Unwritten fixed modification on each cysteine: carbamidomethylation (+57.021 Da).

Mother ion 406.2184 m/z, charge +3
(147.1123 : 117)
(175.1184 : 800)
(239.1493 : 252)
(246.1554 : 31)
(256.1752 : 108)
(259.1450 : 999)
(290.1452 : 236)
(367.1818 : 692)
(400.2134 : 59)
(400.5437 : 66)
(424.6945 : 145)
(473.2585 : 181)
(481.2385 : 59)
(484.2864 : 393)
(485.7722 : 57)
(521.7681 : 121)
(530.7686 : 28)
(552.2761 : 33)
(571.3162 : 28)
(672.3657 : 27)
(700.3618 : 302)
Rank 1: VRLN[Deamidated]SEARDR
Confidence: secure, 99%
Precursor mass error: +1.1 ppm
Measured neutral mass: 1215.633 Da
Order not fixed by the main ion series: V1-R2, A7-R8
Peaks accounted for: {"y4++": 259.1450, "y1+": 175.1184, "y6++": 367.1818, "b4+": 484.2864, "b6+": 700.3618, "b2-NH3+": 239.1493, "y2+": 290.1452, "y7++": 424.6945, "b9++": 521.7681, "b2+": 256.1752, "parent-NH3+++": 400.5437, "parent-H2O+++": 400.2134, "y8++": 481.2385, "b5+": 571.3162, "a6+": 672.3657}

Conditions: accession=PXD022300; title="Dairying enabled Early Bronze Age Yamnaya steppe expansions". Sample details: organism: Homo sapiens; material: dental calculus (ancient). The enzyme used for digestion was trypsin. Source instrument: Q Exactive HF.